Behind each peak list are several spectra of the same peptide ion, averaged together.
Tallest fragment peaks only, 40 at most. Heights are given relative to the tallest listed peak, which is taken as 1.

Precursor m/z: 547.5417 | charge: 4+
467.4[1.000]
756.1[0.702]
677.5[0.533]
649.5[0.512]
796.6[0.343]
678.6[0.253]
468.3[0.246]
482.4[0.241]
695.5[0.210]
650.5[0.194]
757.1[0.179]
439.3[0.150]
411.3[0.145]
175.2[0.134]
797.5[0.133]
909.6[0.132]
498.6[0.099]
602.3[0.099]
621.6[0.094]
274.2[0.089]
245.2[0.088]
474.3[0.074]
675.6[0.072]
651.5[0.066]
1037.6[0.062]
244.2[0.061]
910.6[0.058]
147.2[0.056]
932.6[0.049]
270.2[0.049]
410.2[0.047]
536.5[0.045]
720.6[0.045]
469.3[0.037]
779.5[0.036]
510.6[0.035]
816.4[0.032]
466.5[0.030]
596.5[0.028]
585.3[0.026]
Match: NRPVPIPGN[+0.9840]GM[+15.9949]QLTNVAHVR
Reliability: very likely
Molecular formula: C93H155N31O28S | Residues whose order the peaks leave open: N1-V4, P5-I6, P7-N9, G10-M11, N15-V16
Ion assignments: y1 = 175.2, y2 = 274.2, y3 = 411.3, y4 = 482.4, y6 = 695.5, y7 = 796.6, y8 = 909.6, y9 = 1037.6, y11++ = 621.6, y14++ = 756.1, b4 = 467.4, b6 = 677.5, y7-NH3 = 779.5, a4 = 439.3, a6 = 649.5, b4 isotope = 468.3, b6 isotope = 678.6, y7 isotope = 797.5

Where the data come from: The analysed material came from Zea mays. Peptides were fragmented with HCD. MS2 resolution: low (0.5 m/z tolerance).